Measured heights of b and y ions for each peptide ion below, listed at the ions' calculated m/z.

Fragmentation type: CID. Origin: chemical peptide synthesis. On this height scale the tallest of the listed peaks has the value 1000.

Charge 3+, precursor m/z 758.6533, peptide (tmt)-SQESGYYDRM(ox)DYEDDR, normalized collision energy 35
```
{1159.510, 118} = b8
{1050.421, 235} = b15++
{992.907, 1000} = b14++
{935.394, 59} = b13++
{881.420, 59} = b6
{850.828, 59} = y13++
{789.341, 235} = b11++
{731.827, 118} = b10++
{718.357, 29} = b5
{697.279, 177} = y5
{658.309, 59} = b9++
{574.303, 59} = b3
{558.225, 88} = y8++
{290.146, 323} = y2
```

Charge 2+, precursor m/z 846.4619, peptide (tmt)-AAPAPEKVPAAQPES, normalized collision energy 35
```
{1391.717, 20} = y14
{1360.779, 450} = b12
{1320.679, 90} = y13
{1232.720, 230} = b11
{1161.683, 110} = b10
{1152.589, 60} = y11
{1090.646, 40} = b9
{993.593, 1000} = b8
{926.494, 40} = y9
{894.525, 270} = b7
{798.399, 270} = y8
{793.941, 860} = b14++
{766.430, 280} = b6
{729.419, 60} = b13++
{699.331, 850} = y7
{696.362, 100} = y14++
{680.893, 990} = b12++
{660.843, 20} = y13++
{637.387, 40} = b5
{616.864, 130} = b11++
{612.317, 30} = y12++
{602.278, 30} = y6
{581.345, 20} = b10++
{545.827, 30} = b9++
{540.334, 540} = b4
{531.241, 30} = y5
{528.272, 40} = y10++
{497.300, 50} = b8++
{469.297, 30} = b3
{460.204, 60} = y4
{447.766, 10} = b7++
{372.244, 210} = b2
{332.145, 280} = y3
{301.207, 100} = b1
```

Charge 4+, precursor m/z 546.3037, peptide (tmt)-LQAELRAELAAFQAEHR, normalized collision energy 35
```
{936.015, 50} = b15++
{871.494, 20} = b14++
{858.422, 20} = y7
{835.975, 90} = b13++
{787.385, 40} = y6
{771.946, 390} = b12++
{698.411, 1000} = b11++
{671.393, 160} = b4
{670.032, 70} = b16+++
{662.893, 550} = b10++
{640.316, 220} = y5
{627.374, 200} = b9++
{621.815, 10} = y11++
{570.832, 60} = b8++
{512.258, 400} = y4
{504.607, 530} = y13+++
{471.313, 10} = b2
{466.913, 20} = y12+++
{465.233, 30} = y8++
{441.220, 130} = y3
{429.714, 50} = y7++
{414.879, 20} = y11+++
{394.196, 110} = y6++
{343.254, 40} = b1
{320.662, 30} = y5++
{312.178, 210} = y2
{256.632, 20} = y4++
{175.119, 20} = y1
```

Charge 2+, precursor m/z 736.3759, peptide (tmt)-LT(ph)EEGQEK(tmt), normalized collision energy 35
```
{1129.498, 30} = y7
{1096.476, 140} = b7
{967.434, 80} = b6
{948.484, 1000} = y6
{839.375, 70} = b5
{819.441, 320} = y5
{782.353, 250} = b4
{690.398, 520} = y4
{653.311, 160} = b3
{633.377, 110} = y3
{565.252, 30} = y7++
{524.268, 140} = b2
{505.318, 130} = y2
{474.745, 30} = y6++
{376.276, 380} = y1
{343.254, 100} = b1
```

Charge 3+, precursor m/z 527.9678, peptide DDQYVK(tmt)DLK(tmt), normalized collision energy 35
```
{733.935, 30} = y8++
{676.421, 70} = y7++
{621.251, 210} = b5
{612.392, 250} = y6++
{604.387, 1000} = y3
{547.272, 130} = b7++
{489.360, 440} = y2
{481.326, 430} = y4++
{376.276, 730} = y1
{359.120, 80} = b3
{231.061, 20} = b2
```